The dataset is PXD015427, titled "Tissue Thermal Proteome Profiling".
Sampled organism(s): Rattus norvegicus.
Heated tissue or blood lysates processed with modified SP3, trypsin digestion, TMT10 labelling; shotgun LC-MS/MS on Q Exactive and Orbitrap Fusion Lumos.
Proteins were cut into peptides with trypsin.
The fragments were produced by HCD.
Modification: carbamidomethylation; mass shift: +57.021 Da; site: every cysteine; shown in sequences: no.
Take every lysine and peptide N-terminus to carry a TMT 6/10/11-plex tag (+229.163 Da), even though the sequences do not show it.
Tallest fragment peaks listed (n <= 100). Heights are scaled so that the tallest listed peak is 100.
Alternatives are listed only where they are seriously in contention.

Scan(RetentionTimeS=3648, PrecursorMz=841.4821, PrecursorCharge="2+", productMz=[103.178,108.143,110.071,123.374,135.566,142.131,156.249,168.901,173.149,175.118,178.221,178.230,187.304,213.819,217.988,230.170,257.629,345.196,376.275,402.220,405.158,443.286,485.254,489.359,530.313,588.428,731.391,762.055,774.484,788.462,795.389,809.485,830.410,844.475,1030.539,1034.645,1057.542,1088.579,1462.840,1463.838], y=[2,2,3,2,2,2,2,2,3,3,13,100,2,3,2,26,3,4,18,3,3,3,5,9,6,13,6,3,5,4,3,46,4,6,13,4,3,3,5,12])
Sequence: DGM(+15.99)VFLADVLK (99%)
Modified residues: oxidation on M3
Formula: C71[13C]8H130N14[15N]2O21S
Precursor mass error: -1.8 ppm
Share of listed intensity explained: 46%
Backbone bonds with an ion: 8 of 10
Protein: Leucine-rich repeat-containing protein 34 (Lrrc34, Q4V8D9)
Precursor neutral mass: 1680.950 Da
Stretches of unproven order: M3-V4, A7-D8
Fragment matches: y1 (376.275); y2 (489.359); y3 (588.428); y5 (774.484); y7 (1034.645); b1 (345.196); b2 (402.220); b5 (795.389); b3-64 (485.254); b5-64 (731.391); b6-64 (844.475); b8-64 (1030.539); precursor-64^2 (809.485); intact tag (230.170)